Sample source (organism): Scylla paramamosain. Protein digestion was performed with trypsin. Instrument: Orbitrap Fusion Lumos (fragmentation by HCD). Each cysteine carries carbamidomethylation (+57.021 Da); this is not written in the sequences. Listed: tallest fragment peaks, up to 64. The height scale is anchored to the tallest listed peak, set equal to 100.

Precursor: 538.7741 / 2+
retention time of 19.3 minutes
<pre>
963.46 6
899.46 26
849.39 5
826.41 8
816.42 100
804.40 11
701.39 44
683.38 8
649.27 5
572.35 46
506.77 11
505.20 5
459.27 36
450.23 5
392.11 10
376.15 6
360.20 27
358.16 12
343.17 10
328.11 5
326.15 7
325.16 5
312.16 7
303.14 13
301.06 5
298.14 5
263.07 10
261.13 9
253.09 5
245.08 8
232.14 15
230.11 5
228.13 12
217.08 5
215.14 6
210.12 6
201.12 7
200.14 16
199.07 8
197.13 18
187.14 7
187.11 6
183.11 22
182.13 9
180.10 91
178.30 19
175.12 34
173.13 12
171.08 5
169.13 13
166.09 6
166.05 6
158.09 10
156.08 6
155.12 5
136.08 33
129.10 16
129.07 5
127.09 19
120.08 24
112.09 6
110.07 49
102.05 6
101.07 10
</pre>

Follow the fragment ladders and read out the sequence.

For precursor m/z 538.7741 and charge 2+: neutral mass 1075.534 Da.

y ions, from the C-terminus, starting at water plus a proton (19.018):
y1 175.12: +156.10 = R
y2 232.14: +57.02 = G
y3 360.20: +128.06 = Q
y4 459.27: +99.07 = V
y5 572.35: +113.08 = L/I
y6 701.39: +129.04 = E
y7 816.42: +115.03 = D
y8 963.46: +147.04 = M(+15.99)
From the final y ion to the whole peptide (MH+): 113.08 = L/I

b ladder, read from the N-terminal end, beginning with a proton (1.007):
b2 261.13: +260.12 = tentatively L/I + M(+15.99), or P + Y, order unknown
b3 376.15: +115.02 = D
b4 505.20: +129.05 = E

The match is LM(ox)DELVQGR (calculated mass 1075.533 Da). These steps cannot tell L from I.

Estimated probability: 99%
Interpreted peaks: imm Q at 101.07, imm E at 102.05, imm R-NH3 at 112.09, y1-NH3 at 158.09, y1 at 175.12, b2-CH4SO at 197.13, y2 at 232.14, b2 at 261.13, b3-CH4SO at 312.16, y3-NH3 at 343.17, internal DEL at 358.16, y3 at 360.20, b3 at 376.15, internal M(ox)DE at 392.11, y4 at 459.27, b4 at 505.20, p-CH4SO 2+ at 506.77, y5 at 572.35, y6-H2O at 683.38, y6 at 701.39, y7 at 816.42, y8-CH4SO at 899.46, y8 at 963.46